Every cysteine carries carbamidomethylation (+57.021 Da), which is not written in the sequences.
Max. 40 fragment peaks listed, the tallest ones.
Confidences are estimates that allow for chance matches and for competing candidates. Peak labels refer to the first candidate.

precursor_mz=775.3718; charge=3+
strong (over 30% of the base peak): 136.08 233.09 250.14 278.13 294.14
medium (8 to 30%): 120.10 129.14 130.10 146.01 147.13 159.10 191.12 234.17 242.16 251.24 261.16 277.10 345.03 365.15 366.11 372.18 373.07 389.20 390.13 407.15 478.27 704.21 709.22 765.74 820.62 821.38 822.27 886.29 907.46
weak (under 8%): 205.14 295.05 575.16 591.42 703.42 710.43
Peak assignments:
120.10 F immonium
129.14 y1-H2O
136.08 Y immonium
147.13 y1
159.10 W immonium
250.14 a2
277.10 y2-NH3
278.13 b2
294.14 y2
365.15 y3
366.11 y3 isotope
407.15 b3
478.27 y4
709.22 y6
765.74 y12++
886.29 y14++
Top candidate: NYEFLQWYKDDLCALAFK, 99%
Chemical formula: C110H154N24O30S | Calculated monoisotopic mass: 2323.0983 Da | Precursor error: -2.1 ppm | Share of listed intensity explained: 57% | Precursor neutral mass: 2323.094 Da | Residues the ladder does not order: N1-Y2, L5-Q6, W7-L12, C13-A14

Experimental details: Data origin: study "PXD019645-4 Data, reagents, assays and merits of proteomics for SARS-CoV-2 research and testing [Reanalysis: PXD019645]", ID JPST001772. The protease used was trypsin. The spectra were recorded on Orbitrap Fusion Lumos. Fragments were measured at unit resolution, so match them within 0.5 m/z.